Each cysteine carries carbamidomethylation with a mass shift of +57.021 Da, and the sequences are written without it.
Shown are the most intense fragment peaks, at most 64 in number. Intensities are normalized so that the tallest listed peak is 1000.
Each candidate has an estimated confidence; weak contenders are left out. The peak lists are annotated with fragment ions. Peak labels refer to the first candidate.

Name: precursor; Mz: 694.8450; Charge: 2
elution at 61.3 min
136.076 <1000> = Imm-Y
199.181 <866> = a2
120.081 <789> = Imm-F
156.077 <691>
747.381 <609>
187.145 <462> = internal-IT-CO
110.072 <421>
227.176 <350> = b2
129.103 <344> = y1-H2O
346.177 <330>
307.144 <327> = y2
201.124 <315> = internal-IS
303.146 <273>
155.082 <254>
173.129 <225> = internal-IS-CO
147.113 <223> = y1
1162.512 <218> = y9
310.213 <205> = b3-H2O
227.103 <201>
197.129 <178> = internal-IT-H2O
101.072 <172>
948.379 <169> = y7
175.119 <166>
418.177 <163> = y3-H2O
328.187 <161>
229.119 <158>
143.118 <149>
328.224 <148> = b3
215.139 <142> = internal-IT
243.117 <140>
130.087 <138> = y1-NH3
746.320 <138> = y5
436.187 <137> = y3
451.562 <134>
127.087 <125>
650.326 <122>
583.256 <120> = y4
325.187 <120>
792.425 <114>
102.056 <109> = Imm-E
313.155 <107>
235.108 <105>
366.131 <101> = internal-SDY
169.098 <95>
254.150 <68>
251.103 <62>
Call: IITISDYFECK
Match confidence: 0.99
Other candidates: none
Modifications: only the fixed ones | Cleavages seen: 8 of 10 | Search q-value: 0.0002 | From protein: Myeloid cell nuclear differentiation antigen (MNDA, A0A9L0S3Z2) | Location: 265-275 | Taxon: Equus caballus | Neutral mass: 1387.675 Da | Stretches of unproven order: S5-D6

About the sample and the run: Sample origin: Equus caballus. Sample details: material: synovial fluid; extract: ProteoMiner depleted. Proteins were proteolysed with trypsin. Data were collected on Q Exactive.